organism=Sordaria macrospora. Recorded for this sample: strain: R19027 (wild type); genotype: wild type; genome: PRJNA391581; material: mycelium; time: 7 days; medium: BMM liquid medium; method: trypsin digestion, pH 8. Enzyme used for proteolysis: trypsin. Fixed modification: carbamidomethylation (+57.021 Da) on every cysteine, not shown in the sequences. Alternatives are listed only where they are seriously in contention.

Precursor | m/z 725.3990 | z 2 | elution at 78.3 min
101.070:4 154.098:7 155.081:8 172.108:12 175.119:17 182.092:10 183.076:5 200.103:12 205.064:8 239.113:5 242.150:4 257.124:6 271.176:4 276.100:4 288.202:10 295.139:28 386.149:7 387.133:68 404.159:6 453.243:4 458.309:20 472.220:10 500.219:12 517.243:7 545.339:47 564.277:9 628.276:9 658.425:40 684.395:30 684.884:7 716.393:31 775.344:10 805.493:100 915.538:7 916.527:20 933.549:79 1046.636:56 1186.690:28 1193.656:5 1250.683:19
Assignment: QAGM(+15.99)LQFLSGILR (high, 99%)
Modifications: oxidation on M4 | Formula: C64H108N18O18S | Monoisotopic mass: 1448.7810 Da | Precursor mass error: +1.7 ppm | Intensity explained: 87% | Cleavages seen: 10 of 12 | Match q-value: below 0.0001 | Protein: Coatomer subunit gamma (SMACR_05435, A0A8S8ZPL8)
Fragment annotation:
101.070 4 a1
154.098 7 ?
155.081 8 ?
172.108 12 a2
175.119 17 y1
182.092 10 b2-H2O
183.076 5 b2-NH3
200.103 12 b2
205.064 8 GM(+15.99) internal
239.113 5 b3-H2O
242.150 4 LQ internal
257.124 6 b3
271.176 4 y2-NH3
276.100 4 AGM(+15.99) internal
288.202 10 y2
295.139 28 ?
386.149 7 b4-H2O
387.133 68 b4-NH3
404.159 6 b4
453.243 4 b5-CH4SO
458.309 20 y4
472.220 10 ?
500.219 12 b5-NH3
517.243 7 b5
545.339 47 y5
564.277 9 ?
628.276 9 b6-NH3
658.425 40 y6
684.395 30 ?
684.884 7 ?
716.393 31 precursor-H2O++
775.344 10 b7-NH3
805.493 100 y7
915.538 7 y8-H2O
916.527 20 y8-NH3
933.549 79 y8
1046.636 56 y9
1186.690 28 y11-CH4SO
1193.656 5 ?
1250.683 19 y11